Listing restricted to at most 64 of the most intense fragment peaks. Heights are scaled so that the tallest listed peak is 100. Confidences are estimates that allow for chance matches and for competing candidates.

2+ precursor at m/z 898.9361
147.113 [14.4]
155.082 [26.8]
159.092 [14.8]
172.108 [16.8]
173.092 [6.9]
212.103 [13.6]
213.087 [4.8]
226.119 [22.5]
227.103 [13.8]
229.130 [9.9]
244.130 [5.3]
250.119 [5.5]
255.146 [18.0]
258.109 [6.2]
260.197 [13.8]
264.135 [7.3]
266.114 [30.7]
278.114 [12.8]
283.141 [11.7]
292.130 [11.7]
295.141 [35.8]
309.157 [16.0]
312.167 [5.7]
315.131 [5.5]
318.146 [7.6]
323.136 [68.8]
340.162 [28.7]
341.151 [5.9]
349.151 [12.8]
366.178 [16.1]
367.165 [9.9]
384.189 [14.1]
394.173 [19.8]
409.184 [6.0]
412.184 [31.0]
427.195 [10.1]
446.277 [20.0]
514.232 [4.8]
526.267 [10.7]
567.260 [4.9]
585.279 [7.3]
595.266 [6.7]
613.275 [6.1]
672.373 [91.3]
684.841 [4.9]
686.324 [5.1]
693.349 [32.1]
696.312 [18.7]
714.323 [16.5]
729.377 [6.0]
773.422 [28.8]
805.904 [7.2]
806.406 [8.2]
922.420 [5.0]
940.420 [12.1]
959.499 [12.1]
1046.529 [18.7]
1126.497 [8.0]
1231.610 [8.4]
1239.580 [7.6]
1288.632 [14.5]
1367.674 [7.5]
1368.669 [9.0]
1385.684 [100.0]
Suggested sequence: EGPGAPGGQSWTPEWLK
Certainty: 0.99
PTMs: none; Molecular formula: C82H117N21O25; Theoretical neutral mass: 1795.8529 Da; Error: +2.6 ppm; Matched intensity: 68%; Neutral mass: 1795.858 Da; Residues the ladder does not order: E1-G2, P3-A5, G8-Q9, P13-E14
Marked peaks: 147.11 = y1; 260.20 = y2; 446.28 = y3; 672.37 = y5; 773.42 = y6; 959.50 = y7; 1046.53 = y8; 1231.61 = y10; 1288.63 = y11; 1385.68 = y12; 693.35 = y12++; 805.90 = y15++; 412.18 = b5; 1367.67 = y12-H2O; 1368.67 = y12-NH3; 266.11 = b3-H2O; 323.14 = b4-H2O; 394.17 = b5-H2O; 384.19 = a5; 155.08 = GP internal; 212.10 = GPG internal; 226.12 = PGA internal; 227.10 = PE internal; 283.14 = GPGA internal; 340.16 = PGGQ internal; 427.20 = PGGQS internal; 514.23 = WTPE internal; 526.27 = PEWL internal; 613.28 = PGGQSW internal; 159.09 = imm(W); 806.41 = y15++ iso1

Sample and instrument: Origin (species): Arabidopsis thaliana. Experimental condition: material: whole seedlings; time: 11 days old. Digestion enzyme: trypsin. Measured on Orbitrap Fusion Lumos (HCD).